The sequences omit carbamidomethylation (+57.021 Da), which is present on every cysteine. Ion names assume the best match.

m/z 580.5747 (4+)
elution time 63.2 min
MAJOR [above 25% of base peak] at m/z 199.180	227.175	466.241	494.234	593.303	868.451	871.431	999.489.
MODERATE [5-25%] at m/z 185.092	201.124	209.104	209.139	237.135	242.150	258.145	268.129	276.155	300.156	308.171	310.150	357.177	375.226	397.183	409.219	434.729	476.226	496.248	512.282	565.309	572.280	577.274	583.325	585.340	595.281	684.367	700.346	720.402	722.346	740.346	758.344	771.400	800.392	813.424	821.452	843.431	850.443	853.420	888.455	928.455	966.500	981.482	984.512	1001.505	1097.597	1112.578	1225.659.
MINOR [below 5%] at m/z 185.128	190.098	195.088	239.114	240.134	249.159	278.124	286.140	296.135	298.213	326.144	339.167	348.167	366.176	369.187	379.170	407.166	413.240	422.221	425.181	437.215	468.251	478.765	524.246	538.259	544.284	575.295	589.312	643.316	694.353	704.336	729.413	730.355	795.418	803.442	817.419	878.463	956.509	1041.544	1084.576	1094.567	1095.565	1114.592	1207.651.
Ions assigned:
- 199.180: a2
- 227.175: b2
- 258.145: y2-H2O
- 276.155: y2
- 278.124: int(GHT-H2O)
- 286.140: int(DIG)
- 296.135: int(GHT)
- 298.213: b3
- 300.156: int(LAD)
- 308.171: int(IGH)
- 310.150: int(TAH)
- 348.167: int(HVE-H2O)
- 357.177: int(ADIG)
- 366.176: int(HVE)
- 375.226: y3
- 397.183: int(STAH)
- 409.219: int(IGHT)
- 413.240: b4
- 434.729: y8^2+
- 437.215: int(AHVE)
- 494.234: int(PSTAH)
- 512.282: y4
- 565.309: y5-H2O
- 583.325: y5
- 593.303: int(PSTAHV)
- 684.367: y6
- 720.402: b7
- 771.400: y7
- 803.442: b8-H2O
- 821.452: b8
- 850.443: y8-H2O
- 868.451: y8
- 966.500: b9-H2O
- 984.512: b9
- 1097.597: b10
- 1207.651: b11-H2O
- 1225.659: b11
Match: LLADIGHTYLQLIPSTAHVEK (almost certain, 99%)
Modified residues: none
Formula: C106H171N27O31
Intensity explained: 56%
Bond coverage: 15 of 20
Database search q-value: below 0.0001

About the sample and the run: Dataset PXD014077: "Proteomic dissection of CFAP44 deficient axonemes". Taxon: Leishmania mexicana MHOM/GT/2001/U1103. Sample conditions: strain: MHOM/GT/2001/U1103 Cas9 T7; material: flagellar skeletons (axonemes) of promastigotes; genotype: parental (Cas9 T7); extract: detergent- and salt-insoluble flagellar skeleton fraction. The digestion used trypsin. Acquisition details: instrument Q Exactive, fragmentation HCD.